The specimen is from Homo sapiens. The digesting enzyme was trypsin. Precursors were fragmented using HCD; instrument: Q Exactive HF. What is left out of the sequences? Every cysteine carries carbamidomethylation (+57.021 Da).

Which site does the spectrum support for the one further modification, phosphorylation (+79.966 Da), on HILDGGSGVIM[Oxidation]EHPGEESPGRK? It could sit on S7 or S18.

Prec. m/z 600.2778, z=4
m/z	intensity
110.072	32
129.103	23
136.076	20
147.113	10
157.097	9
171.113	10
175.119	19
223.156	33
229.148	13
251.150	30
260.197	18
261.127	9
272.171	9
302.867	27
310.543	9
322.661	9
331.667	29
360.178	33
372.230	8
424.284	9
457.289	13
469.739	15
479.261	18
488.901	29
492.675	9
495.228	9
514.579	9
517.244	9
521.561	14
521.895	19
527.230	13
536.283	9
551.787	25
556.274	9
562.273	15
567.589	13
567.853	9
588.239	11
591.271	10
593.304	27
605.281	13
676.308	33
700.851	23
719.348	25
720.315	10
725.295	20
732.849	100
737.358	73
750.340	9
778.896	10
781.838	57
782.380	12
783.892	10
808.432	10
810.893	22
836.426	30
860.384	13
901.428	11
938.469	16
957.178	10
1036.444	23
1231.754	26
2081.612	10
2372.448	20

Take b8 at 737.358, y13++ at 781.838 and b9 at 836.426: this evidence fits S18 and not S7. Site assignment: S18 (HILDGGSGVIM[Oxidation]EHPGEES[Phospho]PGRK).

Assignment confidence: near certain, 99%
Assignments:
- imm(H), 110.072
- y1-H2O, 129.103
- y1, 147.113
- int(GV), 157.097
- a2, 223.156
- y4++, 229.148
- b2, 251.150
- int(IM[Oxidation]), 261.127
- b7-H2O++, 331.667
- b8-H2O++, 360.178
- y4, 457.289
- y9-H3PO4++, 469.739
- b4, 479.261
- y13+++, 521.561
- y13+++ isotope, 521.895
- int(IM[Oxidation]EH), 527.230
- b5, 536.283
- b6, 593.304
- y12-H3PO4++, 676.308
- b8-H2O, 719.348
- y12++, 725.295
- y13-H3PO4++, 732.849
- b8, 737.358
- y13++, 781.838
- y14-H3PO4++, 782.380
- a9, 808.432
- y15-H3PO4++, 810.893
- b9, 836.426
- y9-H3PO4, 938.469
- y9, 1036.444